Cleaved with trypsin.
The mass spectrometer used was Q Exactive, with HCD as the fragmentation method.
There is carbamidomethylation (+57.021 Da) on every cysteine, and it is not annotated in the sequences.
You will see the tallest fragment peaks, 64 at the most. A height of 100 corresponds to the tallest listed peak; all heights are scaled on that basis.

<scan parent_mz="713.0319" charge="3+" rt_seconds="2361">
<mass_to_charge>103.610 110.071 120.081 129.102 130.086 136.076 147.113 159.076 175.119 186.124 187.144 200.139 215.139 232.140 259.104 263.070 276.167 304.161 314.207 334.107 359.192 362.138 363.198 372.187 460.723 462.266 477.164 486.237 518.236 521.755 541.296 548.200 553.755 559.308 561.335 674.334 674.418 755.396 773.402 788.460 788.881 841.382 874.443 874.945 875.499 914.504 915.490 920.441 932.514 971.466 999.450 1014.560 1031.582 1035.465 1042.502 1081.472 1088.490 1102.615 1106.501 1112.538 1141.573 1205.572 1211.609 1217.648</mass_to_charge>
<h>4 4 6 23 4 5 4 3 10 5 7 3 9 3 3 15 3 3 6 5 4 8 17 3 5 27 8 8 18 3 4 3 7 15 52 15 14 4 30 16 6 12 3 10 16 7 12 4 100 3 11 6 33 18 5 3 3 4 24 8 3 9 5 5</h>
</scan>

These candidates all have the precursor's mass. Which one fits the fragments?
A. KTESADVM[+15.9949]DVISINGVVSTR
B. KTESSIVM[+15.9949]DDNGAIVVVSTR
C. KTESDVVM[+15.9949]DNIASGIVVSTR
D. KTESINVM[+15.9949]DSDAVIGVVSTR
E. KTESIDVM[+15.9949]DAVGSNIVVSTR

KTESIDVM[+15.9949]DAVGSNIVVSTR, choice E.

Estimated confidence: 0.99
Fragment ions: 175.119 [y(1)+]; 259.104 [int(GSN)]; 263.070 [int(M[+15.9949]D)]; 276.167 [y(2)+]; 334.107 [int(M[+15.9949]DA)]; 359.192 [b(3)+]; 362.138 [int(DVM[+15.9949])]; 363.198 [y(3)+]; 372.187 [int(GSNI)]; 460.723 [b(8)++]; 462.266 [y(4)+]; 477.164 [int(DVM[+15.9949]D)]; 518.236 [b(9)++]; 541.296 [b(5)-H2O+]; 553.755 [b(10)++]; 559.308 [b(5)+]; 561.335 [y(5)+]; 674.334 [b(6)+]; 674.418 [y(6)+]; 755.396 [b(7)-H2O+]; 773.402 [b(7)+]; 788.460 [y(7)+]; 788.881 [b(15)++]; 875.499 [y(8)+]; 914.504 [y(9)-H2O+]; 915.490 [y(9)-NH3+]; 920.441 [b(8)+]; 932.514 [y(9)+]; 971.466 [b(9)-CH4SO+]; 1014.560 [y(10)-NH3+]; 1031.582 [y(10)+]; 1035.465 [b(9)+]; 1042.502 [b(10)-CH4SO+]; 1088.490 [b(10)-H2O+]; 1102.615 [y(11)+]; 1106.501 [b(10)+]; 1141.573 [b(11)-CH4SO+]; 1205.572 [b(11)+]; 1217.648 [y(12)+]